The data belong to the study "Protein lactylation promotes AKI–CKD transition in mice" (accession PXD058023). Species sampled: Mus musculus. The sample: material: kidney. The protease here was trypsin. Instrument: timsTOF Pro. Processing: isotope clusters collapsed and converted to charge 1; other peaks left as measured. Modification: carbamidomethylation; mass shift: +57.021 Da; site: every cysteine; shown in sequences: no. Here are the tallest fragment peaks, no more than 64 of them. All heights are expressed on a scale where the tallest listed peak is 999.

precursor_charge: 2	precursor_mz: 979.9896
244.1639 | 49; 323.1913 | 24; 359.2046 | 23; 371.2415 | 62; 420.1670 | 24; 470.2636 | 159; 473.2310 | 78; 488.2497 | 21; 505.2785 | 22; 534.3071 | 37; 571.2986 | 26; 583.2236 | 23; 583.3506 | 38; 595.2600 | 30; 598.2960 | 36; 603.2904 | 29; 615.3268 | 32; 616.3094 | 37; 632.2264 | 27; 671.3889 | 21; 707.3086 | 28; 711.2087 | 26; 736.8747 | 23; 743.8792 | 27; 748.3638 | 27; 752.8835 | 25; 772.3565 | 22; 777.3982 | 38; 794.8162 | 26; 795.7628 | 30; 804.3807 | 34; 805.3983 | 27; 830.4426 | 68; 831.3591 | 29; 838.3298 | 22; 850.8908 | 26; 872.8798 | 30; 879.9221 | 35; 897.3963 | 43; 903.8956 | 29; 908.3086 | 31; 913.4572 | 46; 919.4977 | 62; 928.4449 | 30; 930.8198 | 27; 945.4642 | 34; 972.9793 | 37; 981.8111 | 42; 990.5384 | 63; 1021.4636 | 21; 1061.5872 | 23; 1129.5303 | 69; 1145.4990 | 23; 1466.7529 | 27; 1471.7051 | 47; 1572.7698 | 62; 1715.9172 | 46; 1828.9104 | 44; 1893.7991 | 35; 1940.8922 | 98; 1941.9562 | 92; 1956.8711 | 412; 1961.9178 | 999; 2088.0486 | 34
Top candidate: SLWTQK[hydroxyisobutyryl]SENESLPEPK
Confidence in the match: fairly high
Molecular formula: C86H135N21O31
Monoisotopic mass: 1957.9633 Da
Mass error: +0.7 ppm
Bonds covered: 9 of 15
Protein: MICOS complex subunit Mic27 (Apool, Q78IK4)
Organism: Mus musculus
Observed mass: 1957.965 Da
Annotated peaks:
244.1639	y2
470.2636	y4
583.3506	y5
913.4572	y8
1129.5303	y10
1471.7051	y12
1572.7698	y13
879.9221	y14 2+
488.2497	b4
616.3094	b5
830.4426	b6
598.2960	b5-H2O
359.2046	a3